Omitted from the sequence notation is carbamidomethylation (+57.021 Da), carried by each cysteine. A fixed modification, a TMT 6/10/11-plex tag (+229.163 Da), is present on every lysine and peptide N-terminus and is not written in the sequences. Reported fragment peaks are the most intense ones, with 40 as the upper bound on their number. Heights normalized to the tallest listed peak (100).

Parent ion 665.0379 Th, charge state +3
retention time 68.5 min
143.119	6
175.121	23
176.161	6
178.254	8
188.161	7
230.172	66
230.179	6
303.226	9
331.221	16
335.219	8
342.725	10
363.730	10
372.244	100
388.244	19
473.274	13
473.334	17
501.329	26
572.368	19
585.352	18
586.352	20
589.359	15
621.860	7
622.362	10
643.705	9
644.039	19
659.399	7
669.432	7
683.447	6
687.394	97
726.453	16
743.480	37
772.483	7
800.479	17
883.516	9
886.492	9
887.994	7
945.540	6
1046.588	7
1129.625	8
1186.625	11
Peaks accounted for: 175.121: y1 +R | 743.480: y5 | 372.244: y5²⁺ | 945.540: y7 +SD | 473.274: y7²⁺ | 1046.588: y8 +T | 331.221: b1 +T | 388.244: b2 +G | 501.329: b3 +L | 572.368: b4 +A | 687.394: b5 +D | 800.479: b6 +L | 669.432: y4-NH3 | 335.219: y4-NH3²⁺ | 726.453: y5-NH3 | 363.730: y5-NH3²⁺ | 1129.625: y9-CH4SO | 883.516: b7-CH4SO | 1186.625: b10-CH4SO | 303.226: a1 | 473.334: a3 | 659.399: a5 | 772.483: a6 | 643.705: prec-CH4SO³⁺ | 230.172: intact tag | 644.039: prec-CH4SO³⁺ M+1
Top candidate: TGLADLM[+15.9949]TSDGPGKR
Match confidence: confident, 99%
Other possibilities: nothing close
PTMs: oxidation on M7
Molecular formula: C78[13C]8H147N21[15N]2O28S
Precursor error: +10.2 ppm
Backbone bonds with an ion: 10 of 14
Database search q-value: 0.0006
From protein: Succinate--CoA ligase (ADP-forming) (Dhaf_3089, B8G051)
Residues: 376-390
Protein's organism: Desulfitobacterium hafniense
Stretches of unproven order: S9-D10, G11-K14

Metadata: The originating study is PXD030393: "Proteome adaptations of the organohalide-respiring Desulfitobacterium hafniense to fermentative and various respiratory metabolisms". The sample originates from Desulfitobacterium hafniense DCB-2. Sample conditions: strain: DCB-2; material: cells; extract: OFF-Gel peptide fraction; fraction: 07. For digestion, trypsin was used. Acquisition details: instrument Orbitrap Fusion Lumos, fragmentation HCD.